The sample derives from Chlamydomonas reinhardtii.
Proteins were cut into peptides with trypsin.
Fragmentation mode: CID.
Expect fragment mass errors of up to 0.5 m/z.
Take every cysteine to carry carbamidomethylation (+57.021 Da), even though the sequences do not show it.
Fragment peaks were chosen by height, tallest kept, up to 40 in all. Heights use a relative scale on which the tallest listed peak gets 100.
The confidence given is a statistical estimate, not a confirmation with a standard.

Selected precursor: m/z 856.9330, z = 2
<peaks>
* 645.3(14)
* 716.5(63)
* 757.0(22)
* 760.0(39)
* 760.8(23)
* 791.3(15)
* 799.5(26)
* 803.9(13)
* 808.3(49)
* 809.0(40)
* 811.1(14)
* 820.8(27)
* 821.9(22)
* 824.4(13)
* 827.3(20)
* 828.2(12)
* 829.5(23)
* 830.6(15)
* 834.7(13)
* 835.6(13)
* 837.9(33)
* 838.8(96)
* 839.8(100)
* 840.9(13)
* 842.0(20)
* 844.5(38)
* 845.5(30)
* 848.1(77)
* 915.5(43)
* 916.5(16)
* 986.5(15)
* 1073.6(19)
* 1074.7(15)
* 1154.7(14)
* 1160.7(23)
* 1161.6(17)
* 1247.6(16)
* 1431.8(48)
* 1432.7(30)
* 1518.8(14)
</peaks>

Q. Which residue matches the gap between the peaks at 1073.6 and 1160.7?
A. Between the peaks lies a gap of 87.1, matching serine (S), for which the residue mass is 87.0.

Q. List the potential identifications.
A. PPSPSSSSAAGAASTGKPR, probability 99%

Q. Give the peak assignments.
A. y6 645.3 | y7 716.5 | y17++ 760.0 | y18-H2O++ 799.5 | y18++ 808.3 | y9 844.5 | precursor-H2O++ 848.1 | y10 915.5 | y10 M+1 916.5 | y11 986.5 | y12 1073.6 | y12 M+1 1074.7 | y13 1160.7 | y13 M+1 1161.6 | y14 1247.6 | y16 1431.8 | y16 M+1 1432.7 | y17 1518.8

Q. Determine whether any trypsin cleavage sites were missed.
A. Count: 0.

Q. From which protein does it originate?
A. MGS-like domain-containing protein (CHLRE_12g537581v5, A0A2K3D597), residues 64 to 82.